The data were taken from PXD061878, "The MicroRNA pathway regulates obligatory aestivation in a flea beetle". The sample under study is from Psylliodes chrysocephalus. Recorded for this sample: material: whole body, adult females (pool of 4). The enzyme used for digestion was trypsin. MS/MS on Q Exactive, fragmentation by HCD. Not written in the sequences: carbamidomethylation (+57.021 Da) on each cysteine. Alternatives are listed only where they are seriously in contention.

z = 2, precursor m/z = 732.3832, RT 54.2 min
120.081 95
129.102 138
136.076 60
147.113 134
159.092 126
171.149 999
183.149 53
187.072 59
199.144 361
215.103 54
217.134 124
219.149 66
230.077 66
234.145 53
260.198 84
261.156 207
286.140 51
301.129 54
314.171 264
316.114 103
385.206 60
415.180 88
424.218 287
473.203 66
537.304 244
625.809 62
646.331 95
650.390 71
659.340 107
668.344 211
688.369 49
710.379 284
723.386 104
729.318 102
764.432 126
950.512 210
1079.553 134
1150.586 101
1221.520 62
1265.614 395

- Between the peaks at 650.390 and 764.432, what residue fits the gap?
  The observed gap, 114.042, agrees with the residue mass of asparagine (N), 114.043.

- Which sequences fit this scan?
  VVDAEWNILYNK
Probability correct: 99%
Other candidates: none in contention

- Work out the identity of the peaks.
  y1-H2O at 129.102, immonium Y at 136.076, y1 at 147.113, immonium W at 159.092, a2 at 171.149, internal-DA at 187.072, b2 at 199.144, internal-VD at 215.103, y2 at 261.156, internal-VDA at 286.140, internal-WN at 301.129, b3 at 314.171, internal-DAE at 316.114, b4 at 385.206, internal-VDAE at 415.180, y3 at 424.218, y4 at 537.304, y5 at 650.390, y6 at 764.432, y7 at 950.512, y8 at 1079.553, y9 at 1150.586, y10 at 1265.614

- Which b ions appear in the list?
  b2, b3 and b4.